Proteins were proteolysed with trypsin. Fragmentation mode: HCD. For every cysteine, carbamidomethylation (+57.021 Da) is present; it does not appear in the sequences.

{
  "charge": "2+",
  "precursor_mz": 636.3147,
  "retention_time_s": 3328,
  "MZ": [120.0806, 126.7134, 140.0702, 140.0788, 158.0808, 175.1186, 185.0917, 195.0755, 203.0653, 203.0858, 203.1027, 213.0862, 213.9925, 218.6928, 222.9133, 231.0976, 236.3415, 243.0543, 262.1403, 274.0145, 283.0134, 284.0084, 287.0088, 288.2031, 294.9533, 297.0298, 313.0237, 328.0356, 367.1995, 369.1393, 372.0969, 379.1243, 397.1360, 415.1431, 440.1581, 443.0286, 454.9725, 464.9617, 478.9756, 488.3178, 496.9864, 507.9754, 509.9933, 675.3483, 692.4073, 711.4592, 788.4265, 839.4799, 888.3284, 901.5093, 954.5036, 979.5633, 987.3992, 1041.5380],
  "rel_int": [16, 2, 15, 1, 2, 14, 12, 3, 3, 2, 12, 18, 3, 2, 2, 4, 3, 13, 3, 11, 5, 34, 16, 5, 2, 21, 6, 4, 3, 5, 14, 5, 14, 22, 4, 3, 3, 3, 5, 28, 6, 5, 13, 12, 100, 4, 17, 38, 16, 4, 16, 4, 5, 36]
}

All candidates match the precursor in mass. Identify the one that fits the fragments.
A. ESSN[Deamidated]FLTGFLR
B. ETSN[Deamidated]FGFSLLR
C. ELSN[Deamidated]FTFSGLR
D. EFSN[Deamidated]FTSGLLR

Answer: B (ETSN[Deamidated]FGFSLLR).

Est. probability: 99%
Labelled peaks: imm(F) (120.0806), y1 (175.1186), int(SN[Deamidated]) (203.0653), a2 (203.1027), b2-H2O (213.0862), b2 (231.0976), y2 (288.2031), b4-H2O (415.1431), y4 (488.3178), y6 (692.4073), y7 (839.4799), y8 (954.5036), y9 (1041.5380)